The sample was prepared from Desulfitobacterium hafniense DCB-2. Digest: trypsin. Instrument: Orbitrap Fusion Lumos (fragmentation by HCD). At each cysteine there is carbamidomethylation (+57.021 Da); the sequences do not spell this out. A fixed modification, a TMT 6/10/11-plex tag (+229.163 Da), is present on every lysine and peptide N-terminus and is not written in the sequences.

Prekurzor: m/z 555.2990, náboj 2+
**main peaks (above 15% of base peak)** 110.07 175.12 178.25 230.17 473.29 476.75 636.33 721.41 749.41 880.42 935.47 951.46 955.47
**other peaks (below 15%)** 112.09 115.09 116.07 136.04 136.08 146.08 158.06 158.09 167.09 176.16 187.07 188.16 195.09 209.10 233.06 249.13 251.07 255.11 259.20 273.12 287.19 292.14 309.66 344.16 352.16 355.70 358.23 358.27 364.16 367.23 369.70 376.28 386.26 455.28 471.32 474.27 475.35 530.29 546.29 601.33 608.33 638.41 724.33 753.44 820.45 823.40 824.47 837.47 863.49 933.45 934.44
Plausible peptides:
- GVSM[+31.9898]IADR	probable
Formula: C42[13C]4H81N12[15N]O16S | Calculated monoisotopic mass: 1108.5749 Da | Share of listed intensity explained: 53% | Bonds covered: 7 of 7 | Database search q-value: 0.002 | Taxon: Desulfitobacterium hafniense | Observed mass: 1108.583 Da | Stretches of unproven order: none
Explained peaks:
* 175.12 = y1+
* 474.27 = y4+
* 724.33 = y6+
* 823.40 = y7+
* 287.19 = b1+
* 386.26 = b2+
* 473.29 = b3+
* 636.33 = b4+
* 749.41 = b5+
* 820.45 = b6+
* 935.47 = b7+
* 158.09 = y1-NH3+
* 273.12 = y2-NH3+
* 344.16 = y3-NH3+
* 455.28 = b3-H2O+
* 259.20 = a1+
* 358.27 = a2+
* 608.33 = a4+
* 721.41 = a5+
* 546.29 = precursor-H2O++
* 187.07 = internal AD
* 233.06 = internal SM[+31.9898]-H2O
* 251.07 = internal SM[+31.9898]
* 364.16 = internal SM[+31.9898]I
* 112.09 = Imm-R-NH3
* 230.17 = intact tag